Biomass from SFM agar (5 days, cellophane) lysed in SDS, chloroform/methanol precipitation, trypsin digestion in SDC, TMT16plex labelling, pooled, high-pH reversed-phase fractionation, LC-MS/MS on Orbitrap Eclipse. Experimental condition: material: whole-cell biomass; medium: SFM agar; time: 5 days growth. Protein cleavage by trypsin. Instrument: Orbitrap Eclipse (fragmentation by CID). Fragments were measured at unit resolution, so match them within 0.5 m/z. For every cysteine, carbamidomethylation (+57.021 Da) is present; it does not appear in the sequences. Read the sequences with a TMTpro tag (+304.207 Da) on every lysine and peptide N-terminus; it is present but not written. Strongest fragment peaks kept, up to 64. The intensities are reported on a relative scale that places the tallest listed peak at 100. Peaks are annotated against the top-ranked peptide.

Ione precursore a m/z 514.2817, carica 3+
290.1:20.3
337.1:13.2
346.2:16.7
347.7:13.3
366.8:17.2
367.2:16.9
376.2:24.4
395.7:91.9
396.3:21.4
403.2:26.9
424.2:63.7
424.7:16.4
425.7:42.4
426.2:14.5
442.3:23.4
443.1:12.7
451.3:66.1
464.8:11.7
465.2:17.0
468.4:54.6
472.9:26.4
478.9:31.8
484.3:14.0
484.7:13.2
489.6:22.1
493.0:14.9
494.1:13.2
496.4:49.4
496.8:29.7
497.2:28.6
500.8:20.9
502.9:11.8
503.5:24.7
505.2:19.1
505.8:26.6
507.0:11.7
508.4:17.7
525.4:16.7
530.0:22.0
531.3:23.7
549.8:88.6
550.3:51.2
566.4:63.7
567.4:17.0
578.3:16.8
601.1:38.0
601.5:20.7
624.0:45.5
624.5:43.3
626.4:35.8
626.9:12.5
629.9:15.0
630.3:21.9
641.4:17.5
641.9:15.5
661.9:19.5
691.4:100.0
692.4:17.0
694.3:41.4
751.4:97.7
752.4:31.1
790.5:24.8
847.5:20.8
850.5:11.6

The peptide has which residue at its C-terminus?
R, that is, arginine.

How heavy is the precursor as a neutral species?
Multiplying (m/z − 1.00728) by 3 gives a neutral mass of 1539.823 Da.

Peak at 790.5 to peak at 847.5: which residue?
gap=57.0; residue=glycine (G); residue mass=57.0

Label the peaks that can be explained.
290.1	y2
347.7	y5²⁺
376.2	y6²⁺
395.7	b5²⁺
403.2	y3
424.2	b6²⁺
425.7	y7²⁺
505.8	b7²⁺
531.3	y4
550.3	a3
578.3	b3
626.4	b9²⁺
691.4	b4
692.4	b4 M+1
694.3	y5
751.4	y6
752.4	y6 M+1
790.5	b5
847.5	b6
850.5	y7

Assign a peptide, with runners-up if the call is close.
#1 DGTLVGYQLDR - 99%